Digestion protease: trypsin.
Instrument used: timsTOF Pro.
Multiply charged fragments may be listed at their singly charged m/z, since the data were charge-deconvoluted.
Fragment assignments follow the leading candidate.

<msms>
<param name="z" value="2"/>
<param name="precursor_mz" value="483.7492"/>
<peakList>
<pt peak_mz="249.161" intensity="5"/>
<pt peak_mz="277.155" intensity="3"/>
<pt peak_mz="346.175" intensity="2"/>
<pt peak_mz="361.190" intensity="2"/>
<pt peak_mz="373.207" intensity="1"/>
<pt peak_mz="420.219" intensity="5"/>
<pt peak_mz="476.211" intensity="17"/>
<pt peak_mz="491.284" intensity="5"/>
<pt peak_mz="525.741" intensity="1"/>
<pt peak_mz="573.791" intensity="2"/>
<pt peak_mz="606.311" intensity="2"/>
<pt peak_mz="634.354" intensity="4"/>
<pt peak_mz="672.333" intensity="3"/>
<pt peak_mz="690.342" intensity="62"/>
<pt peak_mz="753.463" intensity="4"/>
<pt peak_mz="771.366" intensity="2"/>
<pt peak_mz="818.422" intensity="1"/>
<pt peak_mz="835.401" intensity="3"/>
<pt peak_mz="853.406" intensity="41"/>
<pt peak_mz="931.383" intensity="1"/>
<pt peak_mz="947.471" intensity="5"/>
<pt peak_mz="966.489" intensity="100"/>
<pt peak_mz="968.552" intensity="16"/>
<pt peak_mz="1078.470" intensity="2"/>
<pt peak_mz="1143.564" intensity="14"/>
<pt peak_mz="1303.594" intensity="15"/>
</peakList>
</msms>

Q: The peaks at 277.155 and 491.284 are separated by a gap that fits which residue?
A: The residue matching the gap of 214.129 is lysine (K) with hydroxyisobutyrylation, residue mass 214.132.

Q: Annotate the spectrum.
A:
y4	476.211
y5 +K[hydroxyisobutyryl]	690.342
y6 +Y	853.406
b2 +IY	277.155
b3 +K[hydroxyisobutyryl]	491.284
b4 +D	606.311
y5-H2O	672.333
y6-H2O	835.401
a2	249.161
precursor	966.489

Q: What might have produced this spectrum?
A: IYK[hydroxyisobutyryl]DGER - 90%

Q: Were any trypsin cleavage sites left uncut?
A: No missed cleavages.

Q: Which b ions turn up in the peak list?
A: b2, b3 and b4.

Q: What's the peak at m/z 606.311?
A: The peak at m/z 606.311 is assigned to b4, which represents the first 4 residues (IYKD), charge 1+.

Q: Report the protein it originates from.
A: cAMP-dependent protein kinase type II-alpha regulatory subunit (Prkar2a, P12367), residues 278 to 284.